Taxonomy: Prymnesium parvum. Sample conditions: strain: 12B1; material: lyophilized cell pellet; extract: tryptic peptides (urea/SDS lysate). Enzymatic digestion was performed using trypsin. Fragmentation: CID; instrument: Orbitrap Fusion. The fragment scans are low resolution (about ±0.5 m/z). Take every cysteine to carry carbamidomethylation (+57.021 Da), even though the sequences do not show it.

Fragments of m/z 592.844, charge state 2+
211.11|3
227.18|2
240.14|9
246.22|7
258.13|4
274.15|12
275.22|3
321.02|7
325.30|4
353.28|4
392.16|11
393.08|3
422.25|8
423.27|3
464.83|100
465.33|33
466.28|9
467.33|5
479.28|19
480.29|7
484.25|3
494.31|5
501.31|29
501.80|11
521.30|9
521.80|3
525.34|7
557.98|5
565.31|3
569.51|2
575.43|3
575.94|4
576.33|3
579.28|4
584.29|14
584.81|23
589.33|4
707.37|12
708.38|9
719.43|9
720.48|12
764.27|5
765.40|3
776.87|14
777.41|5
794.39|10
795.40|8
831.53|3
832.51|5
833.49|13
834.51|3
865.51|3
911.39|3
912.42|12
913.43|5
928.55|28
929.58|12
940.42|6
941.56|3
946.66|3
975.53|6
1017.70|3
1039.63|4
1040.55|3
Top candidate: APALLSTVADVK
Chance of being right: 90%
Mods: none | Calculated monoisotopic mass: 1183.6812 Da | Explained intensity: 14% | Backbone bonds with an ion: 4 of 11 | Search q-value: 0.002 | Protein match: PX domain-containing protein (AB1Y20_012759, A0AB34IJD0) | Residues: 243-254 | Organism: Prymnesium parvum | Order not shown by the fragments: A1-A3, S6-D10, V11-K12
Fragment ions:
211.11|3 = unknown
227.18|2 = unknown
240.14|9 = b3
246.22|7 = y2
258.13|4 = unknown
274.15|12 = unknown
275.22|3 = unknown
321.02|7 = unknown
325.30|4 = a4
353.28|4 = b4
392.16|11 = unknown
393.08|3 = unknown
422.25|8 = unknown
423.27|3 = unknown
464.83|100 = unknown
465.33|33 = unknown
466.28|9 = unknown
467.33|5 = unknown
479.28|19 = unknown
480.29|7 = unknown
484.25|3 = unknown
494.31|5 = unknown
501.31|29 = unknown
501.80|11 = unknown
521.30|9 = unknown
521.80|3 = unknown
525.34|7 = a6
557.98|5 = unknown
565.31|3 = unknown
569.51|2 = unknown
575.43|3 = unknown
575.94|4 = unknown
576.33|3 = unknown
579.28|4 = unknown
584.29|14 = unknown
584.81|23 = unknown
589.33|4 = unknown
707.37|12 = unknown
708.38|9 = unknown
719.43|9 = y7
720.48|12 = unknown
764.27|5 = unknown
765.40|3 = unknown
776.87|14 = unknown
777.41|5 = unknown
794.39|10 = unknown
795.40|8 = unknown
831.53|3 = unknown
832.51|5 = y8
833.49|13 = unknown
834.51|3 = unknown
865.51|3 = unknown
911.39|3 = unknown
912.42|12 = unknown
913.43|5 = unknown
928.55|28 = y9-17
929.58|12 = y9-17 isotope
940.42|6 = unknown
941.56|3 = unknown
946.66|3 = unknown
975.53|6 = unknown
1017.70|3 = unknown
1039.63|4 = unknown
1040.55|3 = unknown